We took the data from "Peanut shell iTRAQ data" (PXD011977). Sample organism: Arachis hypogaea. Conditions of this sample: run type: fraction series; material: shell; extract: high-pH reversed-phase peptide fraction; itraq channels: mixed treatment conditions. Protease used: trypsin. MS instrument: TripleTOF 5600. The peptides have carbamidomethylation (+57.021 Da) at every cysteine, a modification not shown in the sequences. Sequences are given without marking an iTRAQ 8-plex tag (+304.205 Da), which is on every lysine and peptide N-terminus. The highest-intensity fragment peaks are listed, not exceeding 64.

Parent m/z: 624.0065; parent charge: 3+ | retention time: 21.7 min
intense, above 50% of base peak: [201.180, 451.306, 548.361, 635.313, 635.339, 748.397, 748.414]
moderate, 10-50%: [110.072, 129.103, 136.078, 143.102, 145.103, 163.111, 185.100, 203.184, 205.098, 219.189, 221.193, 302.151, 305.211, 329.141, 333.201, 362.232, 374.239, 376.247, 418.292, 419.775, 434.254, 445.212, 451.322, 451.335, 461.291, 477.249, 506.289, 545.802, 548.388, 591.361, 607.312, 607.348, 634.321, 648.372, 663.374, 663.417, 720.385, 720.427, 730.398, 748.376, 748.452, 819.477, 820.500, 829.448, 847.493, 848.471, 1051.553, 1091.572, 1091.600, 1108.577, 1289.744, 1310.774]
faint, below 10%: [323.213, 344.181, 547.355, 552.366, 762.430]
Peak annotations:
- whole tag, 305.211
- internal GGVD, 329.141
- y1, 451.322
- b3, 506.289
- y2, 548.361
- b4, 635.339
- y3, 663.417
- a5, 720.427
- b5-H2O, 730.398
- b5, 748.414
- y5, 819.477
- b6-H2O, 829.448
- b6, 847.493
- b8, 1051.553
- b9, 1108.577
Interpretation: SGGELVFGGVDPK, 0.99
Molecular formula: C70[13C]14H136N20[15N]2O25
Intensity explained: 31%
Bonds covered: 9 of 12
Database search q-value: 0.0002